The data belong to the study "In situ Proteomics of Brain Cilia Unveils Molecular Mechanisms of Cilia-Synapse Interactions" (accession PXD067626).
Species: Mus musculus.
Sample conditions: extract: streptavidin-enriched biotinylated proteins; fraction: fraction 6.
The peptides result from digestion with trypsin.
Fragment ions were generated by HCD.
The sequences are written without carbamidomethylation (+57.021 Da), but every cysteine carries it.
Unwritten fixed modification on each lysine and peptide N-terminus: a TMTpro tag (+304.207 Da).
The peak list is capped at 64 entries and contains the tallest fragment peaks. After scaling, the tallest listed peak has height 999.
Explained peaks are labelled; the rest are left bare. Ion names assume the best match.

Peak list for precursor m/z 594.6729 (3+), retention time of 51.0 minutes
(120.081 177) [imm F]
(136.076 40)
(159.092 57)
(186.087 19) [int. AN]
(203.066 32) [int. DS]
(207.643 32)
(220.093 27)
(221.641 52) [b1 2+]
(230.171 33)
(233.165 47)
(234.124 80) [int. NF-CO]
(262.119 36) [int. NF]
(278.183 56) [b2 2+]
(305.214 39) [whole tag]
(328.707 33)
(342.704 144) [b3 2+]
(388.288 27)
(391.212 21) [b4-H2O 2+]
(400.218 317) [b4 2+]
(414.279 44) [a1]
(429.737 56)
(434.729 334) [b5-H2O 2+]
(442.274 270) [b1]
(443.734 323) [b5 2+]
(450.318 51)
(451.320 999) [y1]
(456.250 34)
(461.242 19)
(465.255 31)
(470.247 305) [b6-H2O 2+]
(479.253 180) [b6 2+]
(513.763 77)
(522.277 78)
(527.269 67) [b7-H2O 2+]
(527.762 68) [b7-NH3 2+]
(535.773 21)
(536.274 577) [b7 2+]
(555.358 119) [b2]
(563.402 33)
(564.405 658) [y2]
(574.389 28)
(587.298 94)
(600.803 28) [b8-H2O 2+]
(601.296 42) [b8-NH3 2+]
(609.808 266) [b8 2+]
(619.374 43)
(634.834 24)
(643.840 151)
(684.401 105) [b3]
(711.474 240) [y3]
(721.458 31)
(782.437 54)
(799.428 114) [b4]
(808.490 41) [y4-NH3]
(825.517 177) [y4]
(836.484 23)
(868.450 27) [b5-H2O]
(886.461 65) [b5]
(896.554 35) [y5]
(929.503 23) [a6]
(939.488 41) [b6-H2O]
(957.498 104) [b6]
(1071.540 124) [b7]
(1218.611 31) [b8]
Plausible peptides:
#1 HLEDSANFIK	0.99
Formula: C68[13C]14H130N16[15N]4O23
Precursor error: -0.0 ppm
Share of listed intensity explained: 85%
Backbone bonds with an ion: 9 of 9
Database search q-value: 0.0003
Source protein: Sarcoplasmic/endoplasmic reticulum calcium ATPase 2 (Atp2a2, O55143)
Position in protein: 576-585
Taxon: Mus musculus